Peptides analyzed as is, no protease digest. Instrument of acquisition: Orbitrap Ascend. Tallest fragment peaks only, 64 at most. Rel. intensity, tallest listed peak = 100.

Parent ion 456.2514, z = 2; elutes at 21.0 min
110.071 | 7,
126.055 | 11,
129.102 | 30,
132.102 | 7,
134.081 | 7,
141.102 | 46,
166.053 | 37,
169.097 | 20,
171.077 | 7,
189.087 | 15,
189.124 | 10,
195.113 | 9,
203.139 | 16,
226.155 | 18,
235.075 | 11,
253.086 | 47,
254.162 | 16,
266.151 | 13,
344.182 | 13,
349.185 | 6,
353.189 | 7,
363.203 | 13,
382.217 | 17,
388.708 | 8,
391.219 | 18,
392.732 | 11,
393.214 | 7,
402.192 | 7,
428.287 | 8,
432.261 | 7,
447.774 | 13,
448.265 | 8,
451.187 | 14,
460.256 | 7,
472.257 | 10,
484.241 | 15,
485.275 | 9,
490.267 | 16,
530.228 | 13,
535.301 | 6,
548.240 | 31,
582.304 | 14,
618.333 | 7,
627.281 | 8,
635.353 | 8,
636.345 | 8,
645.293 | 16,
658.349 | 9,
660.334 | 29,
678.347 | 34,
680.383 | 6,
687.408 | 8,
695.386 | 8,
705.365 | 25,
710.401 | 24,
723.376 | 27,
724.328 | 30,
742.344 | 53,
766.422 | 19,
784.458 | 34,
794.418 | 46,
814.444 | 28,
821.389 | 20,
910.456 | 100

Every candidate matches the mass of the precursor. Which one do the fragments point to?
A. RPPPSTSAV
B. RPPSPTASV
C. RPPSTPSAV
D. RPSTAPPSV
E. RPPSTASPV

It's A: RPPPSTSAV. Looking at matched b and y ions, we get 8 for A, 5 for B, 6 for C, 3 for D and 4 for E.

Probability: 99%
Fragment assignments: [(189.124, "y2"), (254.162, "b2"), (353.189, "b7-H2O++"), (388.708, "b8-H2O++"), (448.265, "b4"), (535.301, "b5"), (618.333, "b6-H2O"), (636.345, "b6"), (658.349, "y7"), (695.386, "a7"), (705.365, "b7-H2O"), (723.376, "b7"), (766.422, "a8"), (794.418, "b8")]
Apparently also in the isolation window: APPPPPTSM[+15.9949] (2+, m/z 455.72): y1 166.053, b2 169.097, y2 253.086, b3 266.151, b4 363.203, y4 451.187, b5 460.256, y5 548.240, y6 645.293, y7 742.344